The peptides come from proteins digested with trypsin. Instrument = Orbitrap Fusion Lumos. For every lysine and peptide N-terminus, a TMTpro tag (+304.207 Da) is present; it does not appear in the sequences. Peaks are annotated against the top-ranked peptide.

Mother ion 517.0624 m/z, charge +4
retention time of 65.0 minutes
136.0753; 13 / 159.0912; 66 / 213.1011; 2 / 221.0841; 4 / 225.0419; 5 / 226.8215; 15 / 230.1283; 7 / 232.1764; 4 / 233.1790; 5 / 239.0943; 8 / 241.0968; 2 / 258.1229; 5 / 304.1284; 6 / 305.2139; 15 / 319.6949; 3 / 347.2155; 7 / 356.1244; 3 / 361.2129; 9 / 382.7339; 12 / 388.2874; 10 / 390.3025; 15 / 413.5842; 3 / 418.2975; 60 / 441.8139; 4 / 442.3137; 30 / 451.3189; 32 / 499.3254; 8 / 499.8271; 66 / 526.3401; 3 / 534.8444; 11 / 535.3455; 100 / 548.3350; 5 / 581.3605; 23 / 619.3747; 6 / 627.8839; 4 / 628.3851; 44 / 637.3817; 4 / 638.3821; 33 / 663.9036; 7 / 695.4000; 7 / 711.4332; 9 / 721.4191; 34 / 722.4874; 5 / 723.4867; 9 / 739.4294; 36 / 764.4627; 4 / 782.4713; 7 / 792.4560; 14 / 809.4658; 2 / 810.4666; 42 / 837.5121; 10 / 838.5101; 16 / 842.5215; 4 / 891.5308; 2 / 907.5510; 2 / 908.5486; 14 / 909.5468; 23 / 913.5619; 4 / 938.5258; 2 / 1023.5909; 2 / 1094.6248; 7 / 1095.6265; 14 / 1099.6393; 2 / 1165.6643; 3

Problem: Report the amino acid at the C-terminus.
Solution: Lysine (K).

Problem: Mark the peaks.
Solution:
136.08  imm. Y
159.09  imm. W
230.13  internal AW-CO
258.12  internal AW
305.21  intact tag
390.30  a1
418.30  b1
442.31  y2^2
451.32  y1
499.83  y3^2
526.34  y4-H2O^2
535.35  y4^2
548.34  internal DK
581.36  b2
619.37  y5-H2O^2
628.39  y5^2
638.38  b3
663.90  y6^2
711.43  a4
721.42  b4-H2O
739.43  b4
782.47  a5
792.46  b5-H2O
810.47  b5

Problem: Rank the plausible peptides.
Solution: IYGTAWADKK
Conf.: confident, 99%